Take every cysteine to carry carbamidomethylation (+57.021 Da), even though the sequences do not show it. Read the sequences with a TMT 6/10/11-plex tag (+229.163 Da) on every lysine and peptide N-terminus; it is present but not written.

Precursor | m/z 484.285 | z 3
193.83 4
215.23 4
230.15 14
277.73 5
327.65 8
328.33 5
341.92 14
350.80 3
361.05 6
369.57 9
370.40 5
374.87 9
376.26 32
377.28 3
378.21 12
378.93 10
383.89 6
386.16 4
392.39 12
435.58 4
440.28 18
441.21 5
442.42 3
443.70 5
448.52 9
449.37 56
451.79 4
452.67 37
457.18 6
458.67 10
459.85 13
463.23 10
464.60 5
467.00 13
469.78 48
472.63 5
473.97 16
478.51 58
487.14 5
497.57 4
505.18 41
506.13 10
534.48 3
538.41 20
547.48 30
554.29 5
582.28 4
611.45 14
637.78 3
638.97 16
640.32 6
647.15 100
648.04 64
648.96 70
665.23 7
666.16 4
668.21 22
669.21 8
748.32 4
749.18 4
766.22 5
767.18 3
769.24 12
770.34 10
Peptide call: RAPQTYEK
Reliability: 99%
Modifications: only the fixed ones; Formula: C59[13C]8H109N15[15N]2O18; Calculated mass: 1449.8346 Da; Intensity explained: 36%; Bonds covered: 7 of 7; Precursor neutral mass: 1449.833 Da
Fragment ions: 341.92 = b4(2+), 376.26 = y1, 377.28 = y1+i, 386.16 = b1, 392.39 = b5(2+), 440.28 = y5-H2O(2+) or b2-NH3, 449.37 = y5(2+), 457.18 = b2, 473.97 = b6(2+), 478.51 = precursor-H2O(3+), 487.14 = y2-H2O, 505.18 = y2, 506.13 = y2+i, 538.41 = b7(2+), 554.29 = b3, 668.21 = y3, 669.21 = y3+i, 769.24 = y4

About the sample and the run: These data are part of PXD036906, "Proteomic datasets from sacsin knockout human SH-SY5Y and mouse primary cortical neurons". Source species: Mus musculus. Protein digestion was performed with trypsin. How were the ions fragmented? By CID. Fragment m/z values are accurate only to about 0.5.